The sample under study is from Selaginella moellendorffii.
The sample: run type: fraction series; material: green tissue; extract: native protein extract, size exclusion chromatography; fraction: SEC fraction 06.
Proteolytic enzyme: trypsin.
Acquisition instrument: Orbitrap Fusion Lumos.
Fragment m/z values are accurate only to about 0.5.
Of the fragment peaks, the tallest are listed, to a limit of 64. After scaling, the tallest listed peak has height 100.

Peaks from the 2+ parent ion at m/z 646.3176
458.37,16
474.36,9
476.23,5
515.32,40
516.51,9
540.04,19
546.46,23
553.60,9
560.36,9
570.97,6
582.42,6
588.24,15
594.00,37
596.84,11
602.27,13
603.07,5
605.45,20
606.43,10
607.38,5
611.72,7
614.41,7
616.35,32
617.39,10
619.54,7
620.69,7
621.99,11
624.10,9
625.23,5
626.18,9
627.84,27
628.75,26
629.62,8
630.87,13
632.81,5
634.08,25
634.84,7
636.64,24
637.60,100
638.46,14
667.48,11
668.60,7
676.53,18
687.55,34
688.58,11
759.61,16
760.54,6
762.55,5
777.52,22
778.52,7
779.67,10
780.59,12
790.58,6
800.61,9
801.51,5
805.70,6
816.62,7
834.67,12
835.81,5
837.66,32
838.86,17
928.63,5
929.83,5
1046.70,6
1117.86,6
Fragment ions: {"458.37": "y4", "515.32": "y5", "616.35": "y6", "687.55": "y7", "800.61": "y8", "928.63": "y9", "546.46": "y10++", "605.45": "b5", "676.53": "b6", "777.52": "b7", "834.67": "b8", "1046.70": "b10", "474.36": "b4-H2O", "759.61": "b7-H2O", "816.62": "b8-H2O", "637.60": "parent-H2O++", "516.51": "y5 13C", "606.43": "b5 13C", "617.39": "y6 13C", "688.58": "y7 13C", "778.52": "b7 13C", "801.51": "y8 13C", "835.81": "b8 13C"}
Proposed sequence: AEYQLATGPDAR - 99%
PTMs: none
Chemical formula: C55H86N16O20
Calculated mass: 1290.6204 Da
Explained intensity: 47%
Observed mass: 1290.621 Da